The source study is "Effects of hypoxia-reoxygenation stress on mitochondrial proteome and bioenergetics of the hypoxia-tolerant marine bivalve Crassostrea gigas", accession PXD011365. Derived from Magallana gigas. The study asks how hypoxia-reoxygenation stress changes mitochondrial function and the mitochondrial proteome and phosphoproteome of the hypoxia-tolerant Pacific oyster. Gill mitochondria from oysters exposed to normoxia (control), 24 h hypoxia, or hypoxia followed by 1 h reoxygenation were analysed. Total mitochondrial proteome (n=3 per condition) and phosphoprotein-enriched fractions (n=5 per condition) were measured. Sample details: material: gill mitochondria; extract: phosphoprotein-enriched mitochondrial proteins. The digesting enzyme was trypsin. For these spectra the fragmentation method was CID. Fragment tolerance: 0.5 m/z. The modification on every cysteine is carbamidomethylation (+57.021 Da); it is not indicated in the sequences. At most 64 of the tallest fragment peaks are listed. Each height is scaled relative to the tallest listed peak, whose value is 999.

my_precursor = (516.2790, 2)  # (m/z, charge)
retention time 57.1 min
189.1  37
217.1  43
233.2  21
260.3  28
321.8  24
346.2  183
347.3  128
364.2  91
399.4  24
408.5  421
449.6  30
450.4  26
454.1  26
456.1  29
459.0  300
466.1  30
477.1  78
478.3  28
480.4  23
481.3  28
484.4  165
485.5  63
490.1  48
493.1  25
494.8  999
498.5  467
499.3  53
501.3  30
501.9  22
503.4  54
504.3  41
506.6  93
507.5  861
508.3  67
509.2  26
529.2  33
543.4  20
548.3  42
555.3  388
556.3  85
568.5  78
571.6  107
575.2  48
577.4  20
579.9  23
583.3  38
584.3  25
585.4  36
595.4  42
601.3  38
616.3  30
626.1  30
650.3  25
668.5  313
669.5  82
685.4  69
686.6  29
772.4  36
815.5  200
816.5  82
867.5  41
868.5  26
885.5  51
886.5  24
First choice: DTFLAHSLK, almost certain
Mods: none
Molecular formula: C47H74N12O14
Precursor error: -1.3 ppm
Explained intensity: 57%
Observed mass: 1030.543 Da
Order not shown by the fragments: none
Ions assigned:
- parent-H2O^2, 507.5
- y7^2, 408.5
- y5, 555.3
- y6, 668.5
- y8^2, 459.0
- y7, 815.5
- b3-H2O, 346.2
- y4, 484.4
- y3, 347.3
- b3, 364.2
- y5 iso1, 556.3
- y7 iso1, 816.5
- y6 iso1, 669.5
- b6, 685.4
- y4 iso1, 485.5
- b8, 885.5
- b2, 217.1
- b5, 548.3
- b8-H2O, 867.5
- a2, 189.1
- b7, 772.4
- b6 iso1, 686.6
- y2, 260.3
- b8-H2O iso1, 868.5
- b8 iso1, 886.5